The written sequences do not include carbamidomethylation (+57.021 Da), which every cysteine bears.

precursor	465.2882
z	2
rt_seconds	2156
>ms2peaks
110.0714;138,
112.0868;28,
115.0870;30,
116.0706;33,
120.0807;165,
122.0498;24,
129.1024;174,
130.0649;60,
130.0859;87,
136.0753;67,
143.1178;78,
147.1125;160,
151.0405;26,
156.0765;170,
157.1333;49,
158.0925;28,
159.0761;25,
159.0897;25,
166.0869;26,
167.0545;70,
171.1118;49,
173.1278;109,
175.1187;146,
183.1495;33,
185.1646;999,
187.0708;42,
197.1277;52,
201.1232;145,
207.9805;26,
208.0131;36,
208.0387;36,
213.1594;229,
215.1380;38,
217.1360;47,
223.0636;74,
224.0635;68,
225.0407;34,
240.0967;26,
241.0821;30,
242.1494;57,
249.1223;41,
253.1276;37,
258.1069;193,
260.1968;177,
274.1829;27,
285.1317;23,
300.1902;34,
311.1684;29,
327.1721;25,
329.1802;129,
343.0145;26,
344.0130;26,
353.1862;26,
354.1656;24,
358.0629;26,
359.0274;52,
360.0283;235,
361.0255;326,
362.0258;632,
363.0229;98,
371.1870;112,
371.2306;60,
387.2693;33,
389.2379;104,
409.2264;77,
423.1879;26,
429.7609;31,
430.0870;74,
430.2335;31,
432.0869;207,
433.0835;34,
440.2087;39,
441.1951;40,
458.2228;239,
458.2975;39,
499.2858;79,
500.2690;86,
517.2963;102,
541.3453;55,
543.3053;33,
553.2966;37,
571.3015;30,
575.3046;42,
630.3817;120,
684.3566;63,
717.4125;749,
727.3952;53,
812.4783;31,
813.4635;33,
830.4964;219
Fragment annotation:
* 129.1024 = y(1)-18
* 130.0859 = y(1)-17
* 147.1125 = y(1)
* 185.1646 = a(2)
* 213.1594 = b(2)
* 260.1968 = y(2)
* 300.1902 = b(3)
* 311.1684 = int(SLQ-18)
* 329.1802 = int(SLQ)
* 371.2306 = y(3)-18
* 389.2379 = y(3)
* 458.2228 = int(SLQE)
* 499.2858 = y(4)-18
* 500.2690 = y(4)-17
* 517.2963 = y(4)
* 630.3817 = y(5)
* 717.4125 = y(6)
* 812.4783 = y(7)-18
* 813.4635 = y(7)-17
* 830.4964 = y(7)
Sequence: VLSLQELK (99%)
Calculated monoisotopic mass: 928.5593 Da | Precursor error: +2.7 ppm | Share of listed intensity explained: 44% | Bonds covered: 7 of 7 | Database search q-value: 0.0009 | Observed mass: 928.562 Da | Residues whose order the peaks leave open: none

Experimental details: The sample was digested using trypsin. Setup: Q Exactive, HCD.